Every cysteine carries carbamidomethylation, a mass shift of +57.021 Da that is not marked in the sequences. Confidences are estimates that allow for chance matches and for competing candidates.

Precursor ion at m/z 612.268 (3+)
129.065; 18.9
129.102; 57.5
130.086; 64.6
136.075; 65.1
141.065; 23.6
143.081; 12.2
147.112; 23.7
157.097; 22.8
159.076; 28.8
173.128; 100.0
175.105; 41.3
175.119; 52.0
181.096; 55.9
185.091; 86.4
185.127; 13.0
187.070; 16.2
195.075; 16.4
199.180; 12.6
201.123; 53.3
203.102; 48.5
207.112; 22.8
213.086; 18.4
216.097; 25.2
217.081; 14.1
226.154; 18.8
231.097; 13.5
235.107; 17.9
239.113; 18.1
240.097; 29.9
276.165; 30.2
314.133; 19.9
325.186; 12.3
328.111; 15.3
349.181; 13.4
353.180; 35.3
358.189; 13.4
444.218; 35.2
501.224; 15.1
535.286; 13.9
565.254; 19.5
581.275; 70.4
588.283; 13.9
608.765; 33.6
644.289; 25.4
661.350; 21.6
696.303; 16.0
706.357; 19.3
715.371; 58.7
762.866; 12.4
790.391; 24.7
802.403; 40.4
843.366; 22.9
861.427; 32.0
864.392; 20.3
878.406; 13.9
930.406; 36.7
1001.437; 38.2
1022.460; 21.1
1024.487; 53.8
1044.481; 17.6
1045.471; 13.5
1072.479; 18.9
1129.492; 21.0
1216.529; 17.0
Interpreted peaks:
mz,ion
175.12,y1 +R
444.22,y4 +GPD
581.28,y5 +H
696.30,y6 +D
843.37,y7 +F
930.41,y8 +S
1001.44,y9 +A
501.22,y9++
1072.48,y10 +A
1129.49,y11 +G
565.25,y11++
1216.53,y12 +S
608.77,y12++
644.29,y13++ +A
203.10,b2 +TT
185.09,b2-H2O
314.13,b3-H2O
175.11,a2
216.10,int(ASG)
First choice: TTETDASGAASFDHGPDR (very strong, 99%)
Modifications: none
Elemental formula: C74H111N23O32
Calculated mass: 1833.7765 Da
Share of listed intensity explained: 34%
Bonds covered: 12 of 17
Protein match: Nuclear pore complex protein Nup155 (PHATRDRAFT_35311, B7FY57)
Taxon: Phaeodactylum tricornutum
Order not shown by the fragments: E3-D5, G15-D17
Likely co-fragmented peptide: TVYAEGTADAVK, charge 2, m/z 612.81; its peaks: y1 147.11, b2 201.12, y7 661.35, y8 790.39, y9 861.43, y10 1024.49

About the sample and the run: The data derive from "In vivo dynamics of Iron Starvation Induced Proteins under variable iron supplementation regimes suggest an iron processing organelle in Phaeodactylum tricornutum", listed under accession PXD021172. The sample was taken from Phaeodactylum tricornutum. Peptides were produced with trypsin as the protease. Acquisition was done on Q Exactive Plus.